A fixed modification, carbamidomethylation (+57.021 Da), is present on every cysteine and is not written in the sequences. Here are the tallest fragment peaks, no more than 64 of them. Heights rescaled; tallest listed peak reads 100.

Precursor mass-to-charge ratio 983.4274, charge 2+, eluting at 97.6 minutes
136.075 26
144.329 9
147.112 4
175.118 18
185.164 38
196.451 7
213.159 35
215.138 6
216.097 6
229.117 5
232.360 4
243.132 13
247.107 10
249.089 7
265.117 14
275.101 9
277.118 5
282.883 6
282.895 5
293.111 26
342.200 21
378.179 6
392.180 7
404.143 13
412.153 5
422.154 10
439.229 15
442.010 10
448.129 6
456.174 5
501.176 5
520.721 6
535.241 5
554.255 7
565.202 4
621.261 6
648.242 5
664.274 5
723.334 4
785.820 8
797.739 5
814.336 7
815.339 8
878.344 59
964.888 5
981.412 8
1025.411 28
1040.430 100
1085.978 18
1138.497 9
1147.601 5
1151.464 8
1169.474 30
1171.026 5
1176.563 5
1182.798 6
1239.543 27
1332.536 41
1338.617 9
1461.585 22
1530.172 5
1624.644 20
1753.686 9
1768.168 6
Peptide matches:
  VLEYEYEPEMEDTYR	firm, 99%
Modifications: none | Elemental formula: C87H124N18O32S | Share of listed intensity explained: 60% | Backbone bonds with an ion: 10 of 14 | Neutral mass: 1964.840 Da | Order not fixed by the main ion series: V1-L2, P8-E9, M10-E11, T13-Y14
Fragment ions: imm Y at 136.075; y1 at 175.118; a2 at 185.164; b2 at 213.159; internal LE-CO at 215.138; internal LE at 243.132; internal TY-H2O at 247.107; internal TY at 265.117; internal EY-H2O at 275.101; internal EY at 293.111; b3 at 342.200; internal EYE-H2O at 404.143; internal EYE at 422.154; y3 at 439.229; internal YEY at 456.174; y8++ at 520.721; internal LEYE at 535.241; y4 at 554.255; y6 at 814.336; y8 at 1040.430; y9-H2O at 1151.464; y9 at 1169.474; y10 at 1332.536; y11 at 1461.585; y12 at 1624.644; y13 at 1753.686

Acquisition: This sample is of Sparus aurata origin. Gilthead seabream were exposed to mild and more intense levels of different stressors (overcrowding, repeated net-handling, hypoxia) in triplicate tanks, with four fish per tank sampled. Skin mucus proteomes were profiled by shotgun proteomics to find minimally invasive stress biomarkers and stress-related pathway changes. Conditions of this sample: material: skin mucus; treatment: repeated net-handling. The proteins had been digested by trypsin. Run on Q Exactive.